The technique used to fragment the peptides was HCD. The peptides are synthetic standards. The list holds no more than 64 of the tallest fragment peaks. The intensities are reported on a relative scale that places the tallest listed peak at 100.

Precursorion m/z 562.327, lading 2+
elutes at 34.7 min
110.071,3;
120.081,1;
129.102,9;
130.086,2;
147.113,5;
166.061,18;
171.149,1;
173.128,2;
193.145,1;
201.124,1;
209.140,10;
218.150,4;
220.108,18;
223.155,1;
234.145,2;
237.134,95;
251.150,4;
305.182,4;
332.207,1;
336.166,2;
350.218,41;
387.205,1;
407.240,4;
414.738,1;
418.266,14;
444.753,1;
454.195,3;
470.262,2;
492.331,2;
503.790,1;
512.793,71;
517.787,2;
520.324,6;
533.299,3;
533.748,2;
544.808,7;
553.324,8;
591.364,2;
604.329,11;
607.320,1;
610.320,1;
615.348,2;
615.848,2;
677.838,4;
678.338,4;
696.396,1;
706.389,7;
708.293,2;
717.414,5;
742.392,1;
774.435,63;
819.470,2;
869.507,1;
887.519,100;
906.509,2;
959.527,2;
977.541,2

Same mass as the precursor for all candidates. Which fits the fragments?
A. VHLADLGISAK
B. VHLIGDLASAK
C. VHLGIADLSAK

VHLGIADLSAK, labeled C. b and y ions matched: 13 for A, 13 for B and 18 for C.

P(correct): 0.99
Fragment matches: 110.071 -> imm(H), 129.102 -> y1-H2O, 130.086 -> y1-NH3, 147.113 -> y1, 201.124 -> y2-NH3, 209.140 -> a2, 218.150 -> y2, 223.155 -> int(HL-CO), 237.134 -> b2, 251.150 -> int(HL), 305.182 -> y3, 332.207 -> b3-H2O, 350.218 -> b3, 407.240 -> b4, 418.266 -> y4, 444.753 -> b9-H2O++, 492.331 -> a5, 503.790 -> y10-H2O++, 512.793 -> y10++, 520.324 -> b5, 553.324 -> precursor-H2O++, 591.364 -> b6, 604.329 -> y6, 706.389 -> b7, 717.414 -> y7, 774.435 -> y8, 819.470 -> b8, 869.507 -> y9-H2O, 887.519 -> y9, 906.509 -> b9, 959.527 -> b10-H2O, 977.541 -> b10